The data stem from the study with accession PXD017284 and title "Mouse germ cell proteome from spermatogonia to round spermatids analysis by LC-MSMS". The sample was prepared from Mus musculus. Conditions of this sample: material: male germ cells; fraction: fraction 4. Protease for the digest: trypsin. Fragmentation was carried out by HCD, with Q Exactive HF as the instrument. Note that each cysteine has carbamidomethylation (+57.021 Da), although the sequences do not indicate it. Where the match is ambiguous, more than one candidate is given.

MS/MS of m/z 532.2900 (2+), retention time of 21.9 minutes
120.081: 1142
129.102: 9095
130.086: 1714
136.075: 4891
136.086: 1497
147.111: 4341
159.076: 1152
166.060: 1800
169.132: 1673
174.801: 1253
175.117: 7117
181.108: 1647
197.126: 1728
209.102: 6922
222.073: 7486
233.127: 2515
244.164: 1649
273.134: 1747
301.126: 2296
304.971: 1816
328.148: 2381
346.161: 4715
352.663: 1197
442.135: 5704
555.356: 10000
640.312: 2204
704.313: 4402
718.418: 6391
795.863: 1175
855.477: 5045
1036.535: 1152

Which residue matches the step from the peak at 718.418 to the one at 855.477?
They sit 137.059 apart, and that matches histidine (H) (residue mass 137.059).

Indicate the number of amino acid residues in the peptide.
9 residues.

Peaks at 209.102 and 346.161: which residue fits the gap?
It works out to 137.059, which fits histidine (H) (residue mass 137.059).

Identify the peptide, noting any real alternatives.
AHHYPVALR (prob. 99%)

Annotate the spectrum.
175.117 y1, 555.356 y5, 718.418 y6, 855.477 y7, 209.102 b2, 346.161 b3, 328.148 b3-H2O, 181.108 a2, 169.132 int PV-CO, 197.126 int PV, 273.134 int HY-CO, 301.126 int HY, 136.075 immonium Y

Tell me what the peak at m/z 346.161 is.
m/z 346.161, ion b3, the first 3 residues (AHH), charge 1+.